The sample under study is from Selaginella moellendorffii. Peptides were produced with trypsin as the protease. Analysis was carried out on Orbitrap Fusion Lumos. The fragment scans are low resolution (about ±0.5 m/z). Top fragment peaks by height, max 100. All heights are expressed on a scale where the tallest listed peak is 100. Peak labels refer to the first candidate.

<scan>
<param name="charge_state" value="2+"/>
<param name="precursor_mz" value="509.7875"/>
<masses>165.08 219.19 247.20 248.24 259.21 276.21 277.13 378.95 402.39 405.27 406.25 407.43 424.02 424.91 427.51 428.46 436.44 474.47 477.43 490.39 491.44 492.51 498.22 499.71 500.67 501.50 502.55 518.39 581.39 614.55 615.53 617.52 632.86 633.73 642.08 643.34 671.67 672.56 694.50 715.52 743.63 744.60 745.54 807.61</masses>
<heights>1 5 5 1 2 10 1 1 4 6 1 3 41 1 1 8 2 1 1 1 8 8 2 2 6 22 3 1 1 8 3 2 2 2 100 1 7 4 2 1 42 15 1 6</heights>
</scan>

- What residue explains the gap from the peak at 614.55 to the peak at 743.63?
  The gap amounts to 129.08; the matching residue is glutamate (E) at residue mass 129.04.

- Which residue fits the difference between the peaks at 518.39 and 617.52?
  Taking the difference yields 99.13, in agreement with valine (V), residue mass 99.07.

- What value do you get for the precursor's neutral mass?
  1017.560 Da, obtained as 2 × (m/z − 1.00728).

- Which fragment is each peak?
  b2-NH3 = 259.21, b2 = 276.21, y3 = 402.39, b3 = 405.27, b3 M+1 = 406.25, y7++ = 436.44, y4 = 501.50, y4 M+1 = 502.55, b4 = 518.39, y5 = 614.55, y5 M+1 = 615.53, b5 = 617.52, y6 = 743.63, y6 M+1 = 744.60

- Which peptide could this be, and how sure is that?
  FQEIVNLR (secure)

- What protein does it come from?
  Vacuolar proton pump subunit B (SELMODRAFT_182820, D8SUK7), residues 35 to 42; number of other genes with the same peptide: 1.

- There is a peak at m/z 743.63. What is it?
  Ion: y6. m/z: 743.63. Corresponds to the last 6 residues (EIVNLR), charge 1+.